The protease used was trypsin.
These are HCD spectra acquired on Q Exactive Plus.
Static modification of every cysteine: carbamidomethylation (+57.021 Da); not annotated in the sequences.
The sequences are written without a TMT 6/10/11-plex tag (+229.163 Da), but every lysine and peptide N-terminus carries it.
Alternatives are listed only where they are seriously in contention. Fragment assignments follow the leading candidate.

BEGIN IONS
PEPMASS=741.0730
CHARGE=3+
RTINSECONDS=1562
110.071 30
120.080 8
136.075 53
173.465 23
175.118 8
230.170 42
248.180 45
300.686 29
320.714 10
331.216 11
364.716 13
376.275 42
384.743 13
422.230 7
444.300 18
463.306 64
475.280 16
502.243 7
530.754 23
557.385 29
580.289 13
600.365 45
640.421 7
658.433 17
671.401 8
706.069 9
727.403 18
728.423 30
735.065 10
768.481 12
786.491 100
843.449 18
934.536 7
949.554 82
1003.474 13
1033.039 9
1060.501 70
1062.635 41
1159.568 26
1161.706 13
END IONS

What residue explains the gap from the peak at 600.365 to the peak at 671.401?
Peak-to-peak difference 71.036; matches alanine (A), residue mass 71.037.

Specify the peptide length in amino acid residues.
Its length is 16 residues.

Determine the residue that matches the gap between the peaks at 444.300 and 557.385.
Peak-to-peak difference 113.085; matches leucine or isoleucine (L/I), residue mass 113.084.

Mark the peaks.
110.071 → immonium H
136.075 → immonium Y
230.170 → intact tag
300.686 → y3^2
331.216 → b1
364.716 → y5^2
376.275 → y1
422.230 → y6^2
444.300 → b2
463.306 → y2
502.243 → y7^2
530.754 → y8^2
557.385 → b3
580.289 → y9^2
600.365 → y3
640.421 → b4-H2O
658.433 → b4
671.401 → y4
728.423 → y5
735.065 → prec-H2O^3
768.481 → b5-H2O
786.491 → b5
843.449 → y6
949.554 → b6
1003.474 → y7
1060.501 → y8
1062.635 → b7
1159.568 → y9
1161.706 → b8

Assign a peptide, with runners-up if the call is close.
TILTQYLVGCDGAHSK, 0.99

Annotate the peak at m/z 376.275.
At m/z 376.275: y1, corresponding to the last residue (K), charge 1+.